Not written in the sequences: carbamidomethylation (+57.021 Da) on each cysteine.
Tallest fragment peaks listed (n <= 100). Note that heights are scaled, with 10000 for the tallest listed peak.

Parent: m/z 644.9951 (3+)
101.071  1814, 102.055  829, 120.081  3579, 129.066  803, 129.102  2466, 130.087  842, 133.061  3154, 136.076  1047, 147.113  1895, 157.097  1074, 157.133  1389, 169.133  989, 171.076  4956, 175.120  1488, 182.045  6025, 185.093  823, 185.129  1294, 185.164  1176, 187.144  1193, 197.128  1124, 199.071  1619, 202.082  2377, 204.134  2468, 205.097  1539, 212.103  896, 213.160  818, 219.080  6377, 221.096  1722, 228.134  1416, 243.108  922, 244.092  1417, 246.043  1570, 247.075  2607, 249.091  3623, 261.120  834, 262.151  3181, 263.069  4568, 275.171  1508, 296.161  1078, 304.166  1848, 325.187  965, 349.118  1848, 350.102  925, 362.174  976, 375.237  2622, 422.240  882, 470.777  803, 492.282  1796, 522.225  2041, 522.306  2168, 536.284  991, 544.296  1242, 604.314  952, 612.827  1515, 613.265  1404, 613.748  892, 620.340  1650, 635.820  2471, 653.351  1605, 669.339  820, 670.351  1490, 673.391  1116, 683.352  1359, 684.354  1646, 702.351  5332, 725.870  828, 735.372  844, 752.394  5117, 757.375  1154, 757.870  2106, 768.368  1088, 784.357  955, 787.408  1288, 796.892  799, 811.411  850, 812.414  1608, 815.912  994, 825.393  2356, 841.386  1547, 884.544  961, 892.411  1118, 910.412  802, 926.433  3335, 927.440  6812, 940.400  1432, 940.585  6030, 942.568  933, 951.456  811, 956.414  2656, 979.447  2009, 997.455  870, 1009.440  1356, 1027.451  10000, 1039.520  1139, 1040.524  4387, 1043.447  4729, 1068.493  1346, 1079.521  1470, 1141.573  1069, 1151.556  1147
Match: AITPADNNEAAIPPTPVQN
Confidence in the match: probable, 90%
Matched intensity: 11%
Bond coverage: 6 of 18
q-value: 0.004
Measured neutral mass: 1931.963 Da
Peak annotations:
immonium Q: 101.071
immonium E: 102.055
y1: 133.061
a2: 157.133
b2: 185.129
y2-H2O: 243.108
y2-NH3: 244.092
y2: 261.120
y7-NH3: 735.372
y7: 752.394
b10-H2O: 979.447
b10: 997.455
b11: 1068.493
Probable second peptide in the scan: M(+15.99)TIDQFNFAGK (2+), giving y1 147.113, y2 204.134, b2 249.091, y3 275.171, b3 362.174, y4 422.240, y5 536.284, y6 683.352, y7 811.411, y8 926.433, y9 1039.520

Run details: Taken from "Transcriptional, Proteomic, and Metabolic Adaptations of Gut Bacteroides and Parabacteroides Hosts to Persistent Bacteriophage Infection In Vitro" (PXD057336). For digestion, trypsin was used. The measurements used Orbitrap Exploris 480 as the mass spectrometer and HCD for fragmentation.